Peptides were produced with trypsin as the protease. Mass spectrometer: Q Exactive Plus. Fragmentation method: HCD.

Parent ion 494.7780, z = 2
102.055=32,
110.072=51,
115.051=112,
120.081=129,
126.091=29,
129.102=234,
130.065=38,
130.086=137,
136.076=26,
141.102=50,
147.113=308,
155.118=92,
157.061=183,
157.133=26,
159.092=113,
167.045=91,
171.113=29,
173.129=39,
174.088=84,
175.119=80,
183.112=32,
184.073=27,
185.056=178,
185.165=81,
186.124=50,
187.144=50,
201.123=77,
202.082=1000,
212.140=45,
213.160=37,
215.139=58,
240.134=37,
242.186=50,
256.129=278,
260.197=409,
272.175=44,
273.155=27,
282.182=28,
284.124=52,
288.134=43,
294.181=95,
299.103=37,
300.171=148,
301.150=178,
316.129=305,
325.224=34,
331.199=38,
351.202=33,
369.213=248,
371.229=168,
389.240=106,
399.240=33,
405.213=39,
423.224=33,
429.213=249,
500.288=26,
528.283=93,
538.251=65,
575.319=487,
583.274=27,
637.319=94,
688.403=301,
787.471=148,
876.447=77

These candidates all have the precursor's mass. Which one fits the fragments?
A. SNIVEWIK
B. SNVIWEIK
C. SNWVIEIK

B, that is, SNVIWEIK. Count of matched b and y ions: 5 for A, 8 for B and 5 for C.

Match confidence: high, 99%
Peaks accounted for: 102.055 (Imm-E); 129.102 (y1-H2O); 130.086 (y1-NH3); 147.113 (y1); 159.092 (Imm-W); 174.088 (a2); 184.073 (b2-H2O); 185.056 (b2-NH3); 185.165 (int(VI-CO)); 202.082 (b2); 213.160 (int(VI)); 242.186 (y2-H2O); 260.197 (y2); 272.175 (int(IW-CO)); 273.155 (a3); 284.124 (b3-NH3); 288.134 (int(WE-CO)); 300.171 (int(IW)); 301.150 (b3); 316.129 (int(WE)); 371.229 (y3-H2O); 389.240 (y3); 399.240 (int(VIW)); 429.213 (int(IWE)); 528.283 (int(VIWE)); 575.319 (y4); 688.403 (y5); 787.471 (y6)